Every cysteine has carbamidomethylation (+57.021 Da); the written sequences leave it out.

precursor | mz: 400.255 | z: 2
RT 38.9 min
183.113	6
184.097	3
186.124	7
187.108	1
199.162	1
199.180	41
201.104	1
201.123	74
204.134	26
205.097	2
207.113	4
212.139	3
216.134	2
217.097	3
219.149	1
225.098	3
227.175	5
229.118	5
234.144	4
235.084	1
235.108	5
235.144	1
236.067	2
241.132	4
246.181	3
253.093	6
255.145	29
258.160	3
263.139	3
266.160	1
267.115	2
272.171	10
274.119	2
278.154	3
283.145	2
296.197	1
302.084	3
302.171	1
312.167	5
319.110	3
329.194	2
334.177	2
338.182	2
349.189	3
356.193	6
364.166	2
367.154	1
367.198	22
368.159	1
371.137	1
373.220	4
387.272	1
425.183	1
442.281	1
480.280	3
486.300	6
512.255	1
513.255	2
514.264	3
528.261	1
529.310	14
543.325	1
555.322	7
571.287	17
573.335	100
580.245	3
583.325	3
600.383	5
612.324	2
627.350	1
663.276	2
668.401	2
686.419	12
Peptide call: LISLTPR (confidence 99%)
Mods: none | Calculated monoisotopic mass: 798.4963 Da | Bond coverage: 5 of 6 | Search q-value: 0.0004 | Species: Leishmania mexicana | Neutral mass: 798.495 Da
Interpreted peaks:
y5 573.34
internal IS 201.12
a2 199.18
y2-NH3 255.15
y6 686.42
y2 272.17
y5-H2O 555.32
internal IS-H2O 183.11
y4 486.30
y3-NH3 356.19
b2 227.18
y3 373.22
y4-NH3++ 235.14
internal SLT 302.17
b3-H2O 296.20

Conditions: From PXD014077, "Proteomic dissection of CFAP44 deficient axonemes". The biological material was derived from Leishmania mexicana MHOM/GT/2001/U1103. Experimental condition: strain: MHOM/GT/2001/U1103 Cas9 T7; material: flagellar skeletons (axonemes) of promastigotes; genotype: parental (Cas9 T7); extract: detergent- and salt-insoluble flagellar skeleton fraction. Cleaved with trypsin. Mass spectrometer: Q Exactive. Fragmentation method: HCD.